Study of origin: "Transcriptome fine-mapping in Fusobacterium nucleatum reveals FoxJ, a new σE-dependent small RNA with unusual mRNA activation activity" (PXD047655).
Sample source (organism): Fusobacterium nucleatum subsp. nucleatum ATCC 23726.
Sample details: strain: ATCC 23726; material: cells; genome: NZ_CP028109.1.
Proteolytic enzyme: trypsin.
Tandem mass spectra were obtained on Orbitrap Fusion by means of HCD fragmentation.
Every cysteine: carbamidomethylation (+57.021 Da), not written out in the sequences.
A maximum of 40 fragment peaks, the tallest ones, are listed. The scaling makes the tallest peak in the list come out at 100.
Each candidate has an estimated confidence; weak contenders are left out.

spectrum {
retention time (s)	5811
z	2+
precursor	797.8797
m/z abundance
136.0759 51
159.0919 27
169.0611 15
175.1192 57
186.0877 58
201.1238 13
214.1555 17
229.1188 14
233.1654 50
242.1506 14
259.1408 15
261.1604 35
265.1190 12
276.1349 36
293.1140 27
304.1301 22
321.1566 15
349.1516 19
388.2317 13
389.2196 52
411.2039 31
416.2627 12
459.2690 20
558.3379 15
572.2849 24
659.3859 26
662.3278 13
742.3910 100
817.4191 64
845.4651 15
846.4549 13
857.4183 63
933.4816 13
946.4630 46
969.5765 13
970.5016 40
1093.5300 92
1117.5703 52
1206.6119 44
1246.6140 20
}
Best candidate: ANYEFIDGIAYYR
Certainty: 99%
Formula: C75H103N17O22 | Monoisotopic mass: 1593.7464 Da | Precursor mass error: -0.9 ppm | Share of listed intensity explained: 53% | Backbone bonds with an ion: 8 of 12 | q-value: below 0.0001 | Precursor neutral mass: 1593.745 Da
Fragment matches:
136.08,immonium Y
169.06,b2-NH3
175.12,y1
186.09,b2
201.12,internal ID-CO
229.12,internal ID
233.17,internal FI-CO
242.15,internal GIA
261.16,internal FI
265.12,internal YE-CO
293.11,internal YE
321.16,a3
349.15,b3
572.28,y4
742.39,y6
857.42,y7
970.50,y8
1117.57,y9
1246.61,y10